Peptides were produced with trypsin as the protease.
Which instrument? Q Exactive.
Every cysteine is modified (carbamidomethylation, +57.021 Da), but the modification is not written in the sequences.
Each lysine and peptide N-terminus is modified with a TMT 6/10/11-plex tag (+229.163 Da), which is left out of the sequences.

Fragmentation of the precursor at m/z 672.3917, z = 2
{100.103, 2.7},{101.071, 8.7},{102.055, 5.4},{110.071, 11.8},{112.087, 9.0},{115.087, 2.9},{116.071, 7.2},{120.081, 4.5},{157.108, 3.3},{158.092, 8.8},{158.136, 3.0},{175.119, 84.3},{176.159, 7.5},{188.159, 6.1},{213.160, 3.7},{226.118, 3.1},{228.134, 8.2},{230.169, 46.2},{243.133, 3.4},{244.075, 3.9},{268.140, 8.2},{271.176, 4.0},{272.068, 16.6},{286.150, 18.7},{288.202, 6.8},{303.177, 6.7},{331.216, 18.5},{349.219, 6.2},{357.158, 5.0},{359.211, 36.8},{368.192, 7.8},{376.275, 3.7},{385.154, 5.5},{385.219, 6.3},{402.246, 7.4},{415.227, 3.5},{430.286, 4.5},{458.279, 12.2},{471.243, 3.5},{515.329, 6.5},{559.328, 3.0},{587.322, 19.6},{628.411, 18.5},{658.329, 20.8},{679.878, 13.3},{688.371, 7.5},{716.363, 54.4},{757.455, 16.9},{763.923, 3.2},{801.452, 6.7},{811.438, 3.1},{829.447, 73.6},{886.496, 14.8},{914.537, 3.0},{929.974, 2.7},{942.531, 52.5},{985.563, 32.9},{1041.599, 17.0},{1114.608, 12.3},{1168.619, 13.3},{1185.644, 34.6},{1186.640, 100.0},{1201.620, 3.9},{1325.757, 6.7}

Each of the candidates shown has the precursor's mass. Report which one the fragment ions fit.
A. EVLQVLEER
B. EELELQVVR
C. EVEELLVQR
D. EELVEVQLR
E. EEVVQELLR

Choice C, EVEELLVQR.

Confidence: confident
Peak identities: 101.07 (immonium Q) | 102.06 (immonium E) | 112.09 (immonium R-NH3) | 157.11 (y1-H2O) | 158.09 (y1-NH3) | 175.12 (y1) | 213.16 (internal LV) | 228.13 (internal VQ) | 230.17 (whole tag) | 243.13 (internal EL) | 286.15 (y2-NH3) | 303.18 (y2) | 331.22 (a1) | 359.21 (b1) | 385.22 (y3-NH3) | 402.25 (y3) | 430.29 (a2) | 458.28 (b2) | 471.24 (internal VEEL) | 515.33 (y4) | 559.33 (a3) | 587.32 (b3) | 628.41 (y5) | 688.37 (a4) | 716.36 (b4) | 757.46 (y6) | 801.45 (a5) | 811.44 (b5-H2O) | 829.45 (b5) | 886.50 (y7) | 914.54 (a6) | 942.53 (b6) | 985.56 (y8) | 1041.60 (b7)